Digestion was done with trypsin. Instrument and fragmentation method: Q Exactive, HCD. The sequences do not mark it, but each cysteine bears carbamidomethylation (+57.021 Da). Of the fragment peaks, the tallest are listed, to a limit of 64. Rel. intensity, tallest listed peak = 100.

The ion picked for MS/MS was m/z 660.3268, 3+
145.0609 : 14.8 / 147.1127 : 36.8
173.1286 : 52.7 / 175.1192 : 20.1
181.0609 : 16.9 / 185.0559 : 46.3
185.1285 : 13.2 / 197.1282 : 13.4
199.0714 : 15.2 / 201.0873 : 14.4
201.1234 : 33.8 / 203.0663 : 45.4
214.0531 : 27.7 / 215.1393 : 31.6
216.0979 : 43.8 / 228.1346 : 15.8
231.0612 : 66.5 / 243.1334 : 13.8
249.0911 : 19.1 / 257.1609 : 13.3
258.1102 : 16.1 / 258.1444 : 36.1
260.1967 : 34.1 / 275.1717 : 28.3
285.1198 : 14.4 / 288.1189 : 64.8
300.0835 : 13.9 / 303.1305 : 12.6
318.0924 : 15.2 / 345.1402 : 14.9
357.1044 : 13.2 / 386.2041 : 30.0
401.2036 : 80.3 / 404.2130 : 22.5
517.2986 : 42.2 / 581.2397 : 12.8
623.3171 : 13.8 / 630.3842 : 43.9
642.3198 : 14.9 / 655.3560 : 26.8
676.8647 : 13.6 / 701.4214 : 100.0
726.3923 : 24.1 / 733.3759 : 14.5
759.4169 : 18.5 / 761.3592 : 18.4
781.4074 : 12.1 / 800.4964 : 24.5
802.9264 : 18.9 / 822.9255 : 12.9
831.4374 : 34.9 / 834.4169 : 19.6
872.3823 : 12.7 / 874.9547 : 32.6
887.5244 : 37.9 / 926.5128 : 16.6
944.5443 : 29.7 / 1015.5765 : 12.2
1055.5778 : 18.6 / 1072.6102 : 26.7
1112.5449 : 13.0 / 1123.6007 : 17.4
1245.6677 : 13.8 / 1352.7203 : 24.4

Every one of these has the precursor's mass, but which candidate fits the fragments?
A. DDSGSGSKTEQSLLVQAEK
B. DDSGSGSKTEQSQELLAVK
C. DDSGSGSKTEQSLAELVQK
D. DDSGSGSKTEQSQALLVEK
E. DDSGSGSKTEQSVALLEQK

Candidate E. How many b and y ions does each candidate match? 11 for A, 11 for B, 12 for C, 11 for D and 16 for E.

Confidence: 0.99
What each peak is: y6 = 701.4214, b2 = 231.0612, a2 = 203.0663, y5 = 630.3842, int QS = 216.0979, y4 = 517.2986, y8 = 887.5244, y1 = 147.1127, y2-NH3 = 258.1444, y16++ = 831.4374, y17++ = 874.9547, int LE-CO = 215.1393, y3-H2O = 386.2041, y2 = 275.1717, y7 = 800.4964, y3 = 404.2130, y15++ = 802.9264, y14++ = 759.4169, int EQ = 258.1102, b3 = 318.0924, int EQS = 345.1402, int SG = 145.0609, b3-H2O = 300.0835, int LE = 243.1334, y11 = 1245.6677, y2-H2O = 257.1609, int AL = 185.1285, b4-H2O = 357.1044, y16-NH3++ = 822.9255, b12-H2O++ = 581.2397, y9 = 1015.5765